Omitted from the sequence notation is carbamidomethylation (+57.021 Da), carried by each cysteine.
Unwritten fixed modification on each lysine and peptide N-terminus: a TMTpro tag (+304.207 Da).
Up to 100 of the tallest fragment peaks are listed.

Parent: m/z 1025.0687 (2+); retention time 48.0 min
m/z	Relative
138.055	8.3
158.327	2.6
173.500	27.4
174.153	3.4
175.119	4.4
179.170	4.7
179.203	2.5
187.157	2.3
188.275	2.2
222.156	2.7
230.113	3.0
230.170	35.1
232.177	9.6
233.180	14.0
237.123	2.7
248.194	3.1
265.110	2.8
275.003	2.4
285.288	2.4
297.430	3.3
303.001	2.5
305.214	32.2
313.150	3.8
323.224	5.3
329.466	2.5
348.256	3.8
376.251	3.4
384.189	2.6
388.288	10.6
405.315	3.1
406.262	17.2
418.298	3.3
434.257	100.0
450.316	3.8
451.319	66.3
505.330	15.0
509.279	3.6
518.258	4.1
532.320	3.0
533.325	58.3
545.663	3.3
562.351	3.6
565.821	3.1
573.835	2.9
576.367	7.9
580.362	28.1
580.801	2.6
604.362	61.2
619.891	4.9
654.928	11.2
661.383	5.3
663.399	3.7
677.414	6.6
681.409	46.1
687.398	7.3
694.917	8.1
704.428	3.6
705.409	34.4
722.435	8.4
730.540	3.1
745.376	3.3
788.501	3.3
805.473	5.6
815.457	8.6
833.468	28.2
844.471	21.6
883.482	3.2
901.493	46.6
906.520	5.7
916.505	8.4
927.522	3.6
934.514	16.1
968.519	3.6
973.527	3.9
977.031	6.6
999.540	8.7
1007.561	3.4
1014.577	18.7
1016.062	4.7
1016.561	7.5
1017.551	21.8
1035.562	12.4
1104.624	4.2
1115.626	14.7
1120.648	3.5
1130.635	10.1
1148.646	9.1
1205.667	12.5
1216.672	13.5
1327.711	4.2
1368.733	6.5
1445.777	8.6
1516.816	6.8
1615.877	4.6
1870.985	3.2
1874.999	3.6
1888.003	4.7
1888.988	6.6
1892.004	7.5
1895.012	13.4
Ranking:
#1 EVATQTTLGYTEK: 99%
Share of listed intensity explained: 71%; From protein: KN motif and ankyrin repeat domains 3 (Kank3, F7FCJ4); Organism: Rattus norvegicus; Neutral mass: 2048.123 Da
Interpreted peaks:
- 451.319: y1
- 580.362: y2
- 681.409: y3
- 844.471: y4
- 901.493: y5
- 1014.577: y6
- 1115.626: y7
- 1216.672: y8
- 1445.777: y10
- 1516.816: y11
- 1615.877: y12
- 434.257: b1
- 533.325: b2
- 604.362: b3
- 705.409: b4
- 833.468: b5
- 934.514: b6
- 1035.562: b7
- 1148.646: b8
- 1205.667: b9
- 1368.733: b10
- 562.351: y2-H2O
- 663.399: y3-H2O
- 883.482: y5-H2O
- 1327.711: y9-NH3
- 687.398: b4-H2O
- 815.457: b5-H2O
- 916.505: b6-H2O
- 1017.551: b7-H2O
- 1130.635: b8-H2O
- 406.262: a1
- 505.330: a2
- 576.367: a3
- 677.414: a4
- 805.473: a5
- 906.520: a6
- 1007.561: a7
- 1120.648: a8
- 1016.062: p-H2O²⁺
- 1016.561: p-NH3²⁺
- 230.113: int(TQ)
- 305.214: tag ion

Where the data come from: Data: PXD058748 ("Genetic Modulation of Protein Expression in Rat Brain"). Taxon: Rattus norvegicus. Sample conditions: material: whole brain. Protein digestion was performed with trypsin. The peptide ions were fragmented by HCD; the mass spectrometer was Orbitrap Fusion.